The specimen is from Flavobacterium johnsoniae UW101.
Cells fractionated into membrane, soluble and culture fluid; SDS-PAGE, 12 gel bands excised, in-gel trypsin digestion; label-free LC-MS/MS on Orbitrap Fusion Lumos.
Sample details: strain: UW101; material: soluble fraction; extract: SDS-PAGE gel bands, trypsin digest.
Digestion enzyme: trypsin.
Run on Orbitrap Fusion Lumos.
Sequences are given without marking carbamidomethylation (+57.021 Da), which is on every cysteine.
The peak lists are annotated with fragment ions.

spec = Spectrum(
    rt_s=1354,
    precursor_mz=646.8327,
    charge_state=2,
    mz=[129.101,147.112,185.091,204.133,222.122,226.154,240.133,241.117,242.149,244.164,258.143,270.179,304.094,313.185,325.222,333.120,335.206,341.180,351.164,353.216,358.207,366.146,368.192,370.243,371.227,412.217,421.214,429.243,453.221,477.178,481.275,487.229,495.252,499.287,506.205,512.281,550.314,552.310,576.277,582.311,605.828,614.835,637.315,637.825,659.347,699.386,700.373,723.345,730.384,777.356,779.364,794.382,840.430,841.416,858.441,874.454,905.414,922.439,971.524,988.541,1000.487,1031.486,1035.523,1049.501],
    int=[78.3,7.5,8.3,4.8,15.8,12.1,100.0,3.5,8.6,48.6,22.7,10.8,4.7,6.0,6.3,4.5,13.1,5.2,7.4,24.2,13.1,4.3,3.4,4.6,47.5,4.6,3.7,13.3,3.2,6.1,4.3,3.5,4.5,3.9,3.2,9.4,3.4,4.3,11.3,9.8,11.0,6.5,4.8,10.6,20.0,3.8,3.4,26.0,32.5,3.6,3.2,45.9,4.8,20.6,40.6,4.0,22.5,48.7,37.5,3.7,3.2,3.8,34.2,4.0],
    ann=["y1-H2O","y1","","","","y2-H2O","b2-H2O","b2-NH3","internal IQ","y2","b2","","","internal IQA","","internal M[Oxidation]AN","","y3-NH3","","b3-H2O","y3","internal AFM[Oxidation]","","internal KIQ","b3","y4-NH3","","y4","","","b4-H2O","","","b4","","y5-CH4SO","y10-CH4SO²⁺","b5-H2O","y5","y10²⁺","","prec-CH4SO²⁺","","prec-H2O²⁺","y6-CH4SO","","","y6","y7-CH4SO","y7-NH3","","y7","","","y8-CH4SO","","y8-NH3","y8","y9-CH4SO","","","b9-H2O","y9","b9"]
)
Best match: EKIQAFM[Oxidation]ANPK 99%
PTMs: oxidation on M7 | Molecular formula: C57H93N15O17S | Calculated mass: 1291.6595 Da | Explained intensity: 83% | Bond coverage: 10 of 10 | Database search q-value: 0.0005 | Protein match: Dipeptidyl-peptidase (Fjoh_0416, A5FMW8) | Location: 497-507 | Order not fixed by the main ion series: none